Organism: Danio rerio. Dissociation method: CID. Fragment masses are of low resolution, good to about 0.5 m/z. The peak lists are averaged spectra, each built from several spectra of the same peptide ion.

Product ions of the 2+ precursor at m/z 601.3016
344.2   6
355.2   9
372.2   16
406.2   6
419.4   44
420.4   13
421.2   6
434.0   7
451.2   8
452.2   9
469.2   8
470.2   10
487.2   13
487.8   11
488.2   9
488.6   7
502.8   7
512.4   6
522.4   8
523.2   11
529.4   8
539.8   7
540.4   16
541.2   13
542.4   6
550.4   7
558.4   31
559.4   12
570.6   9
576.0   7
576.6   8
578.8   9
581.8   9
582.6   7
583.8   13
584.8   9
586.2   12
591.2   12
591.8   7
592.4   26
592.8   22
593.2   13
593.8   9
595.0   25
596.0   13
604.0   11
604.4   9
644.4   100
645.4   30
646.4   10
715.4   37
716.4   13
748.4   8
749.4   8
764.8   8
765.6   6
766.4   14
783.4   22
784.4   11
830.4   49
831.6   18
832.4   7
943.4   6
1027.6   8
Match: GSNLDAPQPFR
Chance of being right: 99%
Also possible: none
PTMs: none
Chemical formula: C52H80N16O17
Calculated mass: 1200.5887 Da
Share of listed intensity explained: 55%
Cleavages seen: 5 of 10
Order not fixed by the main ion series: G1-L4, P7-Q8, P9-F10
Fragment annotation: y5 644.4, y7 830.4, y3 419.4, y6 715.4, b6 558.4, y5 iso1 645.4, prec-H2O^2 592.4, b8 783.4, y7 iso1 831.6, b4 372.2, b8-NH3 766.4, y3 iso1 420.4, b5 487.2, y6 iso1 716.4, b6 iso1 559.4, b8 iso1 784.4, b5-NH3 470.2, b4-NH3 355.2, b5-H2O 469.2, b10 1027.6, a4 344.2